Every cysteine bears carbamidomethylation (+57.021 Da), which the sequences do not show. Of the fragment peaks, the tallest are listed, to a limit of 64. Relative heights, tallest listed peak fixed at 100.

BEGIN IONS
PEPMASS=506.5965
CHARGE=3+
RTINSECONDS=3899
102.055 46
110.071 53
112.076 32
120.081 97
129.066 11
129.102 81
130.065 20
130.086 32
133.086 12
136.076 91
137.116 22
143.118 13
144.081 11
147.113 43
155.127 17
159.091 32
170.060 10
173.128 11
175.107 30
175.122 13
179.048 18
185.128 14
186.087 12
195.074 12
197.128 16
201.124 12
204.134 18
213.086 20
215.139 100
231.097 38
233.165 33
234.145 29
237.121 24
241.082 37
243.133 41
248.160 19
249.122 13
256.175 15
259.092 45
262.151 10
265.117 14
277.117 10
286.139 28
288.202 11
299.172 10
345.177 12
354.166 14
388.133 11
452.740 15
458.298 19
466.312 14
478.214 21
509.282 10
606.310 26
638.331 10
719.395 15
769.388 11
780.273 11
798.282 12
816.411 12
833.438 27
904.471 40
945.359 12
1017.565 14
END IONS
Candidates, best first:
* LEEELANLKDESK - 0.99
Calculated mass: 1516.7621 Da | Share of listed intensity explained: 41% | From protein: Golgin subfamily B member 1 (GOLGB1, Q14789) | Location: 1012-1024 | Species: Homo sapiens | Neutral mass: 1516.768 Da
Fragment assignments: 102.055 = immonium E; 129.102 = y1-H2O; 130.086 = y1-NH3; 147.113 = y1; 215.139 = a2; 231.097 = y4-NH3^2; 234.145 = y2; 243.133 = b2; 299.172 = int. LAN; 345.177 = y3-H2O; 354.166 = b3-H2O; 388.133 = int. EEE; 452.740 = y8^2; 478.214 = y4; 509.282 = y9^2; 606.310 = y5; 638.331 = y11^2; 719.395 = y6; 816.411 = y7-NH3; 833.438 = y7; 904.471 = y8; 1017.565 = y9

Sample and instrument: Sample: Homo sapiens. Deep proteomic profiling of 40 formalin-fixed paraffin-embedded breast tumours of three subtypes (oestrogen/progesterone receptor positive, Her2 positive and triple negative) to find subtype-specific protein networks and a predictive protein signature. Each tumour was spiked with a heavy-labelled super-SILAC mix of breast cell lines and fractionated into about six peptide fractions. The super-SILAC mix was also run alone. Sample details: material: breast tumour tissue (FFPE) spiked with super-SILAC mix. Cleaved with trypsin. The fragmentation method was HCD.